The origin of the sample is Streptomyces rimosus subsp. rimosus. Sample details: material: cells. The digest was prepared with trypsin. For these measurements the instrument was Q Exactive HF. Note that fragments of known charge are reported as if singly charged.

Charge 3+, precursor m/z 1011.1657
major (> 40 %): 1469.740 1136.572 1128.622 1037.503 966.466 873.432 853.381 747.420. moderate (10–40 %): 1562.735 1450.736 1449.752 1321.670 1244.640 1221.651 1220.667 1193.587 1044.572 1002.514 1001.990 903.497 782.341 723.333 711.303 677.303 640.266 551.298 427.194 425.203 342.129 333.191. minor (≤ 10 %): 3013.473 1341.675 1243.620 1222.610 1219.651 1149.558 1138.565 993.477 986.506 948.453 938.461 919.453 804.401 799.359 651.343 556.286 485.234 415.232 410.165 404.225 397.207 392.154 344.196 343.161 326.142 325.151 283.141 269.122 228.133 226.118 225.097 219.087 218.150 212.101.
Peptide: STQDHAAAAIAVGPNGTPEDPQGVPVFAWK
Reliability: high, 99%
PTMs: none
Elemental formula: C135H203N37O43
Precursor error: -2.7 ppm
Intensity explained: 65%
Bond coverage: 15 of 29
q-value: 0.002
Precursor neutral mass: 3030.475 Da
Termini: one end was not made by the enzyme
Residues whose order the peaks leave open: S1-A6, P14-T17, P18-D20, P21-Q22, G23-V24, P25-V26, W29-K30
Peak assignments:
int(PN): 212.101
int(PQ): 226.118
int(AVG): 228.133
int(GPN): 269.122
int(PQG): 283.141
y(2): 333.191
int(PED): 342.129
int(PVF): 344.196
y(3): 404.225
y(7)-NH3 2+: 415.232
b(9) 2+: 427.194
y(4): 551.298
b(6): 640.266
b(7): 711.303
y(6): 747.420
b(8): 782.341
b(9): 853.381
y(8): 903.497
a(10): 938.461
y(18) 2+: 948.453
b(10): 966.466
b(11): 1037.503
y(10): 1128.622
b(12): 1136.572
b(13): 1193.587
y(13): 1469.740
b(17): 1562.735